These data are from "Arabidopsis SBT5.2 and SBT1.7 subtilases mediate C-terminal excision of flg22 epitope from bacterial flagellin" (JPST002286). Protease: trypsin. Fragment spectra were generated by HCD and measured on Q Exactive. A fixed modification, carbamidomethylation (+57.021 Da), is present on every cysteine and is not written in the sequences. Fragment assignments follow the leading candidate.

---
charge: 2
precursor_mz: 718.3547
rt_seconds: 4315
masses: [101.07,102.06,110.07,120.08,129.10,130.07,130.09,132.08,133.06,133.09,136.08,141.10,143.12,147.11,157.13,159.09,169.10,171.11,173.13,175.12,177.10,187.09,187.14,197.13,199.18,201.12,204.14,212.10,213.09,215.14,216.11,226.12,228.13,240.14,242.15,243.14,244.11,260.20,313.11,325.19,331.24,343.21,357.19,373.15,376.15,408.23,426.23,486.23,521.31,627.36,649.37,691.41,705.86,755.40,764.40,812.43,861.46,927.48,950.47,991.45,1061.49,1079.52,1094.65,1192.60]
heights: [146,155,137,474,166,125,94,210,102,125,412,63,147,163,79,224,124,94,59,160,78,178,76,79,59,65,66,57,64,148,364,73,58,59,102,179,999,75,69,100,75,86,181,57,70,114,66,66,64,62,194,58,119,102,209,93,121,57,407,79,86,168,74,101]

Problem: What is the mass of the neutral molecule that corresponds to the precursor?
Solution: 1434.695 Da, calculated as (m/z − 1.00728) × 2.

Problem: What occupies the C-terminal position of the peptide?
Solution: Lysine, i.e. K.

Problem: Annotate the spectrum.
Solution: 102.06 Imm-E, 120.08 Imm-F, 129.10 y1-H2O, 130.09 y1-NH3, 147.11 y1, 159.09 Imm-W, 215.14 int(LE-CO), 216.11 a2, 243.14 int(LE), 244.11 b2, 260.20 y2, 325.19 y6^2, 331.24 y3, 357.19 b3, 486.23 b4, 649.37 y6, 764.40 y7, 950.47 y8, 1079.52 y9, 1192.60 y10

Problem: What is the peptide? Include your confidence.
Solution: GWLEWDGNFALK
Match confidence: 99%

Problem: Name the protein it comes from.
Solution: Probable pectinesterase/pectinesterase inhibitor 17 (PME17, O22149, Arabidopsis thaliana), residues 441 to 452; it is shared, with other genes numbering 1.